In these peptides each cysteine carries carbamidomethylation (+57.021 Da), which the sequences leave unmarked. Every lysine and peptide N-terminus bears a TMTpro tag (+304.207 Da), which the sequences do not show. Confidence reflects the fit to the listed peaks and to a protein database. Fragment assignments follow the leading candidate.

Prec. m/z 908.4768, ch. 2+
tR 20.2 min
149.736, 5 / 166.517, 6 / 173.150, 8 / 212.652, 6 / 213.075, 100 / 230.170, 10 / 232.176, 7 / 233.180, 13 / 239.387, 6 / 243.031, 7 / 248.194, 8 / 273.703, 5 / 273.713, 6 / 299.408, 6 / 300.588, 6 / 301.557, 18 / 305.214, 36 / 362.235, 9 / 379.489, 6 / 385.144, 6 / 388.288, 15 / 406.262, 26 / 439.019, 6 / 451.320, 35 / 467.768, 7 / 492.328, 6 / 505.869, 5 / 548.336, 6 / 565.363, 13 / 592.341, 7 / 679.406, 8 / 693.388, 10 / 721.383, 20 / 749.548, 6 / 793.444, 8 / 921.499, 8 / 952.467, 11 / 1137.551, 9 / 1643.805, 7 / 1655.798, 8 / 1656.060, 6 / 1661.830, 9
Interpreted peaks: y1 +K (451.320) | y2 +N (565.363) | y3 +N (679.406) | y4 +N (793.444) | y6 +GA (921.499) | b1 +T (406.262) | b2 +W (592.341) | b3 +E (721.383) | b6 +SSG (952.467) | b8 +AN (1137.551) | y2-NH3 (548.336) | a3 (693.388) | cleaved tag (305.214)
Peptide call: TWESSGANNNK
Confidence: secure, 99%
Formula: C65[13C]14H124N18[15N]4O26
Calculated mass: 1814.9408 Da
Share of listed intensity explained: 38%
Bonds covered: 9 of 10
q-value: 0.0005
Protein match: Ankyrin 3 (Ank3, A0ABK0M8U1)

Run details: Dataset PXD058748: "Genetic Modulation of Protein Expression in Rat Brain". The sample derives from Rattus norvegicus. Sample details: material: whole brain. The digest was prepared with trypsin. The instrument in this experiment was Orbitrap Fusion; ions were fragmented by HCD.